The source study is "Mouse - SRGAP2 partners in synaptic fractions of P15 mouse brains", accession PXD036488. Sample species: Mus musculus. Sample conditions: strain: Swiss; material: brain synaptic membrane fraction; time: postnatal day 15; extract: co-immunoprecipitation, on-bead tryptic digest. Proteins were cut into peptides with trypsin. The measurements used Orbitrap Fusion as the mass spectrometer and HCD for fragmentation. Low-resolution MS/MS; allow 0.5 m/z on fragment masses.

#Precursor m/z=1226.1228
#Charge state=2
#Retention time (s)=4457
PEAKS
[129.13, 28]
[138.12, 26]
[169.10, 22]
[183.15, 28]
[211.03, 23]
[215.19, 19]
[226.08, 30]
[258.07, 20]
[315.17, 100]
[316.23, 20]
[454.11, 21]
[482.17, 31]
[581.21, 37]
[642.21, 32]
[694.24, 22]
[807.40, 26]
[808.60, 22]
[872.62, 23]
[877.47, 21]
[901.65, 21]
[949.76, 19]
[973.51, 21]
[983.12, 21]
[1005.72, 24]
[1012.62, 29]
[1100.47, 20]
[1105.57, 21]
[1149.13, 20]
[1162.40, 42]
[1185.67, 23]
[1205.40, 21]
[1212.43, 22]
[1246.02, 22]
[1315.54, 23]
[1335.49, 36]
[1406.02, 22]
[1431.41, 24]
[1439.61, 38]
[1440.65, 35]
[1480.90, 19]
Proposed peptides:
- DATGHVLLTDSELSLQEPMVPAK (90%)
Mods: none
Matched intensity: 39%
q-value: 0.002
Protein's organism: Mus musculus
Order not fixed by the main ion series: D1-H5, T9-S14, L15-E17, P18-V20, P21-K23
Peak identities: {"315.17": "y3", "1439.61": "b14", "581.21": "b6", "1440.65": "b14 iso1", "642.21": "y6", "482.17": "b5", "1012.62": "y9", "129.13": "y1-H2O", "807.40": "b8", "694.24": "b7", "169.10": "b2-H2O", "454.11": "a5"}